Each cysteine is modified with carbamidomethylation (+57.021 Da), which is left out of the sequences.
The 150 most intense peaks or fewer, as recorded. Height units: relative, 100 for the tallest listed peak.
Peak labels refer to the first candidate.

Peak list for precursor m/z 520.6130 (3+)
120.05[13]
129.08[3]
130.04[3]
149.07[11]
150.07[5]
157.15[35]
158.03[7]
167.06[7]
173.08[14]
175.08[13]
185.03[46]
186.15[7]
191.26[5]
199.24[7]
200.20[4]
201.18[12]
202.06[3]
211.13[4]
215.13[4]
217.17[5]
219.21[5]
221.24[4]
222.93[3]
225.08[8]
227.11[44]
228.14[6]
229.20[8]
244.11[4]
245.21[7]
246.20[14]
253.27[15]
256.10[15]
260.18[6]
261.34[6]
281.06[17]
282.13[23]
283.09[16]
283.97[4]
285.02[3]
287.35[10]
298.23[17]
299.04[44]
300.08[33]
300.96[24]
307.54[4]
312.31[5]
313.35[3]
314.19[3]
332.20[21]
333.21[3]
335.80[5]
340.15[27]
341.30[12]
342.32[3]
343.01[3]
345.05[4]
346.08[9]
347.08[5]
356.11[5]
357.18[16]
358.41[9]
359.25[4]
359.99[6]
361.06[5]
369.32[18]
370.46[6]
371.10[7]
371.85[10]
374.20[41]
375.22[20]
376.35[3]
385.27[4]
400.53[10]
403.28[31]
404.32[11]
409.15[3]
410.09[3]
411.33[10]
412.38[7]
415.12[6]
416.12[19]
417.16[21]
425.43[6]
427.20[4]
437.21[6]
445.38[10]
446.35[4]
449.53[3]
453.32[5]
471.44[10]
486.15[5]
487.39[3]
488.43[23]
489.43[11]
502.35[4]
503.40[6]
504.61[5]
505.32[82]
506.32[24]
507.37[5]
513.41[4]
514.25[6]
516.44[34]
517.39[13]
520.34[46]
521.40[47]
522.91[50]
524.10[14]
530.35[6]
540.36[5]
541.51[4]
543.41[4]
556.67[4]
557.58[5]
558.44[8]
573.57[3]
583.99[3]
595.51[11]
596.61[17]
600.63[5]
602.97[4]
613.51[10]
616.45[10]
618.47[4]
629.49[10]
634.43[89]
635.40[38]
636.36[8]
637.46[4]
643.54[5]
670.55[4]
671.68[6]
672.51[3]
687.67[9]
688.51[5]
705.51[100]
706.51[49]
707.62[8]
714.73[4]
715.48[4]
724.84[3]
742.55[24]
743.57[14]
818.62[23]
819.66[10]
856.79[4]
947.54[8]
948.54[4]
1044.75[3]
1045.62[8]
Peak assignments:
- 175.08: y1+
- 246.20: y2+
- 374.20: y3+
- 505.32: y4+
- 253.27: y4++
- 634.43: y5+
- 705.51: y6+
- 818.62: y7+
- 947.54: y8+
- 1044.75: y9+
- 522.91: y9++
- 596.61: y10++
- 298.23: b3+
- 369.32: b4+
- 516.44: b5+
- 613.51: b6+
- 742.55: b7+
- 371.85: b7++
- 229.20: y2-NH3+
- 616.45: y5-H2O+
- 595.51: b6-H2O+
- 157.15: a2+ or y1-H2O+
- 488.43: y4-NH3+ or a5+
- 120.05: F immonium
- 370.46: b4+ iso1
- 506.32: y4+ iso1
- 517.39: b5+ iso1
- 635.40: y5+ iso1
- 706.51: y6+ iso1
- 743.57: b7+ iso1
- 819.66: y7+ iso1
- 948.54: y8+ iso1
Hits:
1) LAIAFPEIAEMQAR (high)
Modifications: none
Monoisotopic mass: 1558.8177 Da
Order taken from the database: L1-I3

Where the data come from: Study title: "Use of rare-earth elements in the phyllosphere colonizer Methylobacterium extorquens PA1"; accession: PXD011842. Derived from Methylorubrum extorquens PA1. Sample conditions: strain: PA1; material: bacterial cells. The digest was prepared with trypsin. The instrument was Orbitrap Fusion, and the fragmentation method was HCD. Fragment m/z values are accurate only to about 0.5.